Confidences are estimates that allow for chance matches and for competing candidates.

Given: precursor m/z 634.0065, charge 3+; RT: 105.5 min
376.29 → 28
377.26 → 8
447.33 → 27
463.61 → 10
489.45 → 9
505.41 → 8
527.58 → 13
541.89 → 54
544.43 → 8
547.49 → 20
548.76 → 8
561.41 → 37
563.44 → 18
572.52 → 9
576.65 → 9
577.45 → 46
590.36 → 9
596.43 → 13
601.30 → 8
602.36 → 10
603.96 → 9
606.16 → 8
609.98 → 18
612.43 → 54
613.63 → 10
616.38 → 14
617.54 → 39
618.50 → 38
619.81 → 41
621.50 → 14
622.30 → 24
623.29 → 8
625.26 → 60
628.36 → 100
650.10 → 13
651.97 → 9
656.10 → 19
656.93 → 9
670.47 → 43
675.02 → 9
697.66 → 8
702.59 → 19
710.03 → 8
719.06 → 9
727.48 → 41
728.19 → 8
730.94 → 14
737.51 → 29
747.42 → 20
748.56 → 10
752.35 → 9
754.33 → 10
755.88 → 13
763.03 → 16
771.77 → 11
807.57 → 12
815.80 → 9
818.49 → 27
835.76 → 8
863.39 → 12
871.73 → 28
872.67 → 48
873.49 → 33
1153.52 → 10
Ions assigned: y1 = 376.29, y2 = 447.33, y3 = 561.41, y4 = 747.42, y5 = 818.49, y11^2 = 807.57, b7^2 = 541.89, b8 = 1153.52, b8^2 = 577.45, b9^2 = 670.47, b10^2 = 727.48, b11^2 = 763.03, a3 or y3-NH3 = 544.43, precursor-H2O^3 = 628.36, y1 iso1 = 377.26, y4 iso1 = 748.56
Putative IDs:
1. (tmt)-GREFSFEAWNAK(tmt) (99%)
Mods: a TMT 6/10/11-plex tag on the N-terminus and a TMT 6/10/11-plex tag on K12
Monoisotopic mass: 1899.0045 Da
Cleavages seen: 6 of 11
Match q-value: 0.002
From protein: General transcription factor II-I (GTF2I, P78347)
Position in protein: 718-729
Order not shown by the fragments: R2-E7

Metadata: Source species: Homo sapiens. The digestion used trypsin. The measurements used Orbitrap Fusion Lumos as the mass spectrometer and CID for fragmentation. Fragments were measured at unit resolution, so match them within 0.5 m/z.